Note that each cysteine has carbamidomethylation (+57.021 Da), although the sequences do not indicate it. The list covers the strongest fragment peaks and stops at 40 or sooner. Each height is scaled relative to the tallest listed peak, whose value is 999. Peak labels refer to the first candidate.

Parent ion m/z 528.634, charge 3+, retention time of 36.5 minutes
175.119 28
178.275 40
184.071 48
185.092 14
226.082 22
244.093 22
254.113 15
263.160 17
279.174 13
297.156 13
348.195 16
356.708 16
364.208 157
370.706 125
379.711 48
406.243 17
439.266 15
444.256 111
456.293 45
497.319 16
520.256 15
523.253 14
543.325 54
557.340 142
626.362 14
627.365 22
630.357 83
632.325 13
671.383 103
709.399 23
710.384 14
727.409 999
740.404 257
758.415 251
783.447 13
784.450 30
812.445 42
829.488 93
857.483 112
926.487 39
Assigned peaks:
mz,ion
175.119,y1+ +R
456.293,y4+ +PAL
543.325,y5+ +S
630.357,y6+ +S
727.409,y7+ +P
364.208,y7++
627.365,y12++
444.256,b4+
557.340,b5+ +I
279.174,b5++
671.383,b6+ +N
758.415,b7+ +S
379.711,b7++
857.483,b8+ +V
439.266,y4-NH3+
263.160,y5-H2O++
709.399,y7-H2O+
710.384,y7-NH3+
740.404,b7-H2O+
370.706,b7-H2O++
829.488,a8+
185.092,internal PS
Best match: RSSIINSVPSSPALR
Match probability: 99%
Not ruled out: nothing close
Modifications: none
Calculated monoisotopic mass: 1582.8791 Da
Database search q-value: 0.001
Species: Saccharomyces cerevisiae
Specificity: one end was not made by the enzyme

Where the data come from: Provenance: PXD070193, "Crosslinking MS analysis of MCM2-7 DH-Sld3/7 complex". Organism(s): Saccharomyces cerevisiae. Recorded for this sample: run type: fraction series; material: purified MCM2-7 double hexamer-Sld3/Sld7 protein complex; treatment: BS3 crosslinking; dose: 5 mM BS3; extract: tryptic peptides, size exclusion enriched crosslinked peptides; fraction: SEC fraction 10. Proteins were proteolysed with trypsin. Instrument of acquisition: Orbitrap Fusion Lumos.